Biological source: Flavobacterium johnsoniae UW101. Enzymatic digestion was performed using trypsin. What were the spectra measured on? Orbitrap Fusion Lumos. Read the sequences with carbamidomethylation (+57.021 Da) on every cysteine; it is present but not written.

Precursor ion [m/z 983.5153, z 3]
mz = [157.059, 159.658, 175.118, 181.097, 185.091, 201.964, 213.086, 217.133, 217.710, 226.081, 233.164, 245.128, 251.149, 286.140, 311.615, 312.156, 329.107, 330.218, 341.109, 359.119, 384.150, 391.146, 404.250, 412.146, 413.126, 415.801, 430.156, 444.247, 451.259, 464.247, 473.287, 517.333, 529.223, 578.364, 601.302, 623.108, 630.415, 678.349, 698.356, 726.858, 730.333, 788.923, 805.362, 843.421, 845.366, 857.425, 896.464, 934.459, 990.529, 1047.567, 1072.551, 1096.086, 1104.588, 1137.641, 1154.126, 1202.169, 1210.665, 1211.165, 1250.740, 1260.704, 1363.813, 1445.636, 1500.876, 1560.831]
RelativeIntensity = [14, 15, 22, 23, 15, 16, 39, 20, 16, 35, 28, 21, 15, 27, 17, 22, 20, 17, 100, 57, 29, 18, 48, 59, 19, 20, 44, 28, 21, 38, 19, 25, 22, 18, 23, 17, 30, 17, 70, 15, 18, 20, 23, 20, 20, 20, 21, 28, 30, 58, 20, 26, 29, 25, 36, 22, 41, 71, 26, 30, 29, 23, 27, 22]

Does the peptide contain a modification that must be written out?
None to report.

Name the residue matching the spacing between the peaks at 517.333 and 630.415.
Measured gap 113.082 versus residue mass 113.084: a match to leucine or isoleucine (L/I).

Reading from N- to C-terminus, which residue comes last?
It is lysine (K).

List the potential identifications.
1) ENDAVLVDLGNGNHHIITKYDIIGSIK (prob. 0.99)

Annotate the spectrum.
226.08: b2-18; 251.15: internal HI; 286.14: internal DAV; 341.11: b3-18; 359.12: b3; 404.25: y4; 412.15: b4-18; 413.13: b4-17; 430.16: b4; 517.33: y5; 529.22: b5; 630.42: y6; 990.53: y18^2; 1096.09: y20-17^2; 1104.59: y20^2; 1137.64: y10; 1154.13: y21^2; 1210.67: y22^2; 1211.17: y22^2 iso1; 1250.74: y11; 1363.81: y12; 1500.88: y13

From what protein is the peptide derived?
Cystathionine beta-synthase (Fjoh_1927, A5FIK4), residues 427 to 453.

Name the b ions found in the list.
b3, b4 and b5.

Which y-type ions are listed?
y4, y5, y6, y10, y11, y12, y13, y18, y20, y21 and y22.